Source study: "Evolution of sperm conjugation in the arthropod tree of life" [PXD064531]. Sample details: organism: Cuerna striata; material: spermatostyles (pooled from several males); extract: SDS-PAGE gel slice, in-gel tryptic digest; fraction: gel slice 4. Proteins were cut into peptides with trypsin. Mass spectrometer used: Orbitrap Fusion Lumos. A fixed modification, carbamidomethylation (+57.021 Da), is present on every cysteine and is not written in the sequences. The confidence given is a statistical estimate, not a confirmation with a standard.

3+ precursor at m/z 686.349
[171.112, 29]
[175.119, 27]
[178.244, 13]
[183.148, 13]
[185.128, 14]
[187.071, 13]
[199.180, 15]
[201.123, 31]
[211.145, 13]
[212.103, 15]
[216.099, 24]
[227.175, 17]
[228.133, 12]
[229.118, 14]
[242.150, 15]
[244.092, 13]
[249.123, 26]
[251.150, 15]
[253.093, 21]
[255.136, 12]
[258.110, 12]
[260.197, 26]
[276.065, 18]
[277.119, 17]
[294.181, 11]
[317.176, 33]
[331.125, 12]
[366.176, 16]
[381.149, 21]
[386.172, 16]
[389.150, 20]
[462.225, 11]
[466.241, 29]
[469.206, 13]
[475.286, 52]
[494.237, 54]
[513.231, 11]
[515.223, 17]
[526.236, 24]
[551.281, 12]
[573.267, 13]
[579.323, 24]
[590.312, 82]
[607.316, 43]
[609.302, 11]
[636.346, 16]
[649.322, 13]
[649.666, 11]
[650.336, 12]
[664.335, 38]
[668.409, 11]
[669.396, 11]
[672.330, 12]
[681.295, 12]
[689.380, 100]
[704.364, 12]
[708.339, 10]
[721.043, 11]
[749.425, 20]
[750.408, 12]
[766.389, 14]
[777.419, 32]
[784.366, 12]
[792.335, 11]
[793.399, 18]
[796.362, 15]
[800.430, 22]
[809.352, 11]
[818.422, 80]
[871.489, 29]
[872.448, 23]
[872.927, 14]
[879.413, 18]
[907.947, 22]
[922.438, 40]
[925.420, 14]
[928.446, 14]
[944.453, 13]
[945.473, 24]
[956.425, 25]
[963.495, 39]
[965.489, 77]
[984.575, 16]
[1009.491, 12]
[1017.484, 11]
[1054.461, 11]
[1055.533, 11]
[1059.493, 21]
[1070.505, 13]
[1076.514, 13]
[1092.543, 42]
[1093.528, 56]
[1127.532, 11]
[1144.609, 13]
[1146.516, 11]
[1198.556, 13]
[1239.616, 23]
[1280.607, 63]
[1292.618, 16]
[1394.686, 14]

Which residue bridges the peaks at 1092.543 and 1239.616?
The difference is 147.073, which corresponds to phenylalanine (F), residue mass 147.068.

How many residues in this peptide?
Number of residues: 17.

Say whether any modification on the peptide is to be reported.
Negative.

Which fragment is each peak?
y6+ = 689.380 | y5+ = 590.312 | y7+ = 818.422 | y8+ = 965.489 | y10+ = 1280.607 | int LQDH = 494.237 | y4+ = 475.286 | b9+ = 1092.543 | b8+ = 963.495 | b6+ = 664.335 | b7+ = 777.419 | b2+ = 171.112 | y2+ = 260.197 | b10+ = 1239.616 | int QDH = 381.149 | a7+ = 749.425 | int DHI = 366.176 | a6+ = 636.346 | y9-H2O+ = 1076.514 | int DTN = 331.125

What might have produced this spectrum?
{"GILQDHIWEFEVDTNLK": "firm"}

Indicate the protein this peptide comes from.
15-hydroxyprostaglandin dehydrogenase (g.22184, A0A1B6EI92, Cuerna arida), residues 74 to 90; number of other genes with the same peptide: 1.

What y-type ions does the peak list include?
y2, y4, y5, y6, y7, y8 and y10.